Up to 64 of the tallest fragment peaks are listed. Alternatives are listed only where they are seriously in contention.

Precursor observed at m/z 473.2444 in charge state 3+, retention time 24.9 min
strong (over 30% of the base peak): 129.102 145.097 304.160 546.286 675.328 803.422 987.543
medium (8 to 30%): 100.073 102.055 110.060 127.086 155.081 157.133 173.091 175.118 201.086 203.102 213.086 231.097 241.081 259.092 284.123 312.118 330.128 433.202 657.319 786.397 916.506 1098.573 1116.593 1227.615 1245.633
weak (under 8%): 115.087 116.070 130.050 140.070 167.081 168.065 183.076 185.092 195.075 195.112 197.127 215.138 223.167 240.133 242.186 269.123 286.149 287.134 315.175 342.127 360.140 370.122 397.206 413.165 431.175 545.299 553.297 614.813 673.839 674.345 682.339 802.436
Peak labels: 175.118: y1 +R, 304.160: y2 +E, 433.202: y3 +Q(+0.98), 546.286: y4 +L, 675.328: y5 +E, 803.422: y6 +K, 916.506: y7 +I, 987.543: y8 +A, 1116.593: y9 +E, 1245.633: y10 +E, 673.839: y11^2+ +T, 173.091: b2 +AT, 431.175: b4 +EE, 286.149: y2-18, 287.134: y2-17, 657.319: y5-18, 786.397: y6-17, 1098.573: y9-18, 1227.615: y10-18, 155.081: b2-18, 284.123: b3-18, 413.165: b4-18, 145.097: a2, 183.076: int(EA-18), 201.086: int(EA), 203.102: int(TE-28), 213.086: int(TE-18), 231.097: int(TE), 241.081: int(EE-18), 242.186: int(IK), 259.092: int(EE), 312.118: int(EEA-18), 330.128: int(EEA), 342.127: int(TEE-18), 360.140: int(TEE), 102.055: imm. E
Proposed peptide: ATEEAIKELQ(+0.98)ER
Estimated probability: 0.99
Other contenders: none close
PTMs: deamidation on Q10
Formula: C59H100N16O24
Theoretical neutral mass: 1416.7096 Da
Explained intensity: 77%
Protein: MvaT (mvaT, Q9HW86)
Species: Pseudomonas aeruginosa
Precursor neutral mass: 1416.711 Da
Order not fixed by the main ion series: none

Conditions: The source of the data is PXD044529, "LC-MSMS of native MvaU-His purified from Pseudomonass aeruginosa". Sample origin: Pseudomonas aeruginosa PAO1. Conditions of this sample: strain: MPAO1 mvaU-His; material: purified MvaU-His protein (gel band). Enzyme: trypsin. Acquisition instrument: Q Exactive.